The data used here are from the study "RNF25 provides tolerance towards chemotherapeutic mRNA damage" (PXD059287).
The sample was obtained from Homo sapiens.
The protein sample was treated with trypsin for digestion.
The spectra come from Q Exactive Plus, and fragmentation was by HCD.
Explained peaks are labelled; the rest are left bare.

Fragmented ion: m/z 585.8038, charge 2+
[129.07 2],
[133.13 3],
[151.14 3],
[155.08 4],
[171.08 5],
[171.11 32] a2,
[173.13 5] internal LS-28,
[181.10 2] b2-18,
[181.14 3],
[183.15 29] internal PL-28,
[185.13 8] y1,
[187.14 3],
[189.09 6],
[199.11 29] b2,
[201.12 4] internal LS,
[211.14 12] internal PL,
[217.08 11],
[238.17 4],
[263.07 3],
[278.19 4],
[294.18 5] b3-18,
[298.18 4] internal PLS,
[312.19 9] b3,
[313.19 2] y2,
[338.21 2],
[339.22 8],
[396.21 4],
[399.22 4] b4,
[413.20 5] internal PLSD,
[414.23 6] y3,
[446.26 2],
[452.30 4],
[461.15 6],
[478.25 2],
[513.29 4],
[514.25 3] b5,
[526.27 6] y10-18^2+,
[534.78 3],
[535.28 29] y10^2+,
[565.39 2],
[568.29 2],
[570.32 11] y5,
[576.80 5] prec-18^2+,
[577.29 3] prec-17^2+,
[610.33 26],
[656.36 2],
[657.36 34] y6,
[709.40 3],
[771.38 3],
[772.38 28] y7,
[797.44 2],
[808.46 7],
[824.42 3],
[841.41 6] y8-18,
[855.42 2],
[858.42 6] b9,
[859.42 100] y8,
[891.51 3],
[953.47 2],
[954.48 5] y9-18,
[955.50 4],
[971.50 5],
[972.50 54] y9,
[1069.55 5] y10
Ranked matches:
1. TPLSDSGVTQR[+10.0083] (confidence 99%)
Mods: a heavy SILAC label on R11
Theoretical neutral mass: 1169.5916 Da
Mass error: +1.2 ppm
Share of listed intensity explained: 75%
Bond coverage: 9 of 10
Protein: tRNA N6-adenosine threonylcarbamoyltransferase (OSGEP, Q9NPF4)
Taxon: Homo sapiens
Precursor neutral mass: 1169.593 Da
Residues whose order the peaks leave open: G7-V8